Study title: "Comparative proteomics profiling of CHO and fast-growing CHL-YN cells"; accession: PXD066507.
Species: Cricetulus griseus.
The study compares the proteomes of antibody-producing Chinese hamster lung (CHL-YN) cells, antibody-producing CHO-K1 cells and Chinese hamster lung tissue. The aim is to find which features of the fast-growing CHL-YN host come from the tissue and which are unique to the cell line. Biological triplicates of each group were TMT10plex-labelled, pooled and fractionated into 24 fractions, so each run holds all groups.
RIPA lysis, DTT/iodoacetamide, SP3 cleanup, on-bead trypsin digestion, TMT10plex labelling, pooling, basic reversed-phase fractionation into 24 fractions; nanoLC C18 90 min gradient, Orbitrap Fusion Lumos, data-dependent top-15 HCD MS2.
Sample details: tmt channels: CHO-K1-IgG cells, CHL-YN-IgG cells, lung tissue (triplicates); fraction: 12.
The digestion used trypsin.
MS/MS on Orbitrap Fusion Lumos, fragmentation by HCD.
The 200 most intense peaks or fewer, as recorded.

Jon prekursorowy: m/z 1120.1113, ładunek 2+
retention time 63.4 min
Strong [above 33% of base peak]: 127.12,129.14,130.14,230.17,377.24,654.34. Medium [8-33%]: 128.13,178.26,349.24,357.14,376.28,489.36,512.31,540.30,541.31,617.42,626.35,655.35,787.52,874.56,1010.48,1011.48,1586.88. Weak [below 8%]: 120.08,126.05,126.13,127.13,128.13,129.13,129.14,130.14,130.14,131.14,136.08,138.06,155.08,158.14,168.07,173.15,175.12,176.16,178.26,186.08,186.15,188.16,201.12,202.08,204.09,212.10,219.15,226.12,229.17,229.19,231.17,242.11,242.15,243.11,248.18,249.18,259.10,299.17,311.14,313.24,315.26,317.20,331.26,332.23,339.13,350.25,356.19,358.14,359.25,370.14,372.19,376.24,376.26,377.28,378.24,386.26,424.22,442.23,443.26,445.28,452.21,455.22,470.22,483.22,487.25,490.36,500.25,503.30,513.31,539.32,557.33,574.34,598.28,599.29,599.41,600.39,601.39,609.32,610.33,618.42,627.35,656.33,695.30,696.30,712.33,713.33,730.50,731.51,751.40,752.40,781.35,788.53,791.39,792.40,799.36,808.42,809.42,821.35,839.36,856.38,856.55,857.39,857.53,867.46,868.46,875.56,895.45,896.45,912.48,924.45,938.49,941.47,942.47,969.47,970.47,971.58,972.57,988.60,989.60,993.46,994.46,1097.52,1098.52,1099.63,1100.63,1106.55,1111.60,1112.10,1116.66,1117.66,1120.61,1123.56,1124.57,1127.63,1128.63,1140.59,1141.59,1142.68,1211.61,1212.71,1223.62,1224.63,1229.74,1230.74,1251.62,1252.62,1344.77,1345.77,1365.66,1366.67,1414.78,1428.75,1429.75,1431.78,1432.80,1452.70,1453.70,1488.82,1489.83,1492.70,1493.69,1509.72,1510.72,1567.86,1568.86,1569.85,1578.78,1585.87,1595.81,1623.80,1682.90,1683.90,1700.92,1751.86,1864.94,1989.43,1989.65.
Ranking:
- [TMT6plex]-FYNPGSDLQNSGIQLK[TMT6plex] (0.99)
Modified residues: a TMT 6/10/11-plex tag on the N-terminus and a TMT 6/10/11-plex tag on K16
Calculated mass: 2238.2050 Da
Error: +1.3 ppm
Explained intensity: 83%
Source protein: Uteroglobin (Scgb1a1, A0A061IBM0)
Location: 48-63
Protein's organism: Cricetulus griseus
Peak assignments: {"376.28": "y1", "489.36": "y2", "617.42": "y3", "730.50": "y4", "787.52": "y5", "874.56": "y6", "988.60": "y7", "1116.66": "y8", "1229.74": "y9", "1344.77": "y10", "1488.82": "y12", "1585.87": "y13", "377.24": "b1", "540.30": "b2", "654.34": "b3", "751.40": "b4", "808.42": "b5", "895.45": "b6", "1010.48": "b7", "1123.56": "b8", "1251.62": "b9", "1365.66": "b10", "1452.70": "b11", "1509.72": "b12", "359.25": "y1-17", "599.41": "y3-18", "600.39": "y3-17", "856.55": "y6-18", "857.53": "y6-17", "971.58": "y7-17", "1099.63": "y8-17", "1212.71": "y9-17", "1414.78": "y11-17", "1567.86": "y13-18", "1568.86": "y13-17", "1682.90": "y14-17", "791.39": "b5-17", "993.46": "b7-17", "1106.55": "b8-17", "1492.70": "b12-17", "349.24": "a1", "512.31": "a2", "626.35": "a3", "867.46": "a6", "1223.62": "a9", "1111.60": "parent-17^2", "155.08": "int(PG)", "202.08": "int(NS)", "212.10": "int(NP)", "242.11": "int(PGS)", "242.15": "int(LQ)", "243.11": "int(QN)", "259.10": "int(NSG)", "299.17": "int(GIQ)", "356.19": "int(LQN)", "357.14": "int(PGSD)", "372.19": "int(NSGI)", "470.22": "int(PGSDL)", "598.28": "int(PGSDLQ)", "120.08": "immonium F", "136.08": "immonium Y", "230.17": "cleaved tag", "126.13": "tag reporter", "127.12": "tag reporter", "127.13": "tag reporter", "128.13": "tag reporter", "128.13": "tag reporter", "129.13": "tag reporter", "129.14": "tag reporter", "129.14": "tag reporter", "130.14": "tag reporter", "130.14": "tag reporter", "130.14": "tag reporter", "131.14": "tag reporter", "231.17": "cleaved tag+i", "350.25": "a1+i", "358.14": "int(PGSD)+i", "377.28": "y1+i", "378.24": "b1+i", "490.36": "y2+i", "513.31": "a2+i", "541.31": "b2+i", "599.29": "int(PGSDLQ)+i", "601.39": "y3-17+i", "618.42": "y3+i", "627.35": "a3+i", "655.35": "b3+i", "731.51": "y4+i", "752.40": "b4+i", "788.53": "y5+i", "792.40": "b5-17+i", "809.42": "b5+i", "868.46": "a6+i", "875.56": "y6+i", "896.45": "b6+i", "972.57": "y7-17+i", "989.60": "y7+i", "994.46": "b7-17+i", "1011.48": "b7+i", "1100.63": "y8-17+i", "1117.66": "y8+i", "1124.57": "b8+i", "1230.74": "y9+i", "1252.62": "b9+i", "1345.77": "y10+i", "1489.83": "y12+i", "1493.69": "b12-17+i", "1683.90": "y14-17+i"}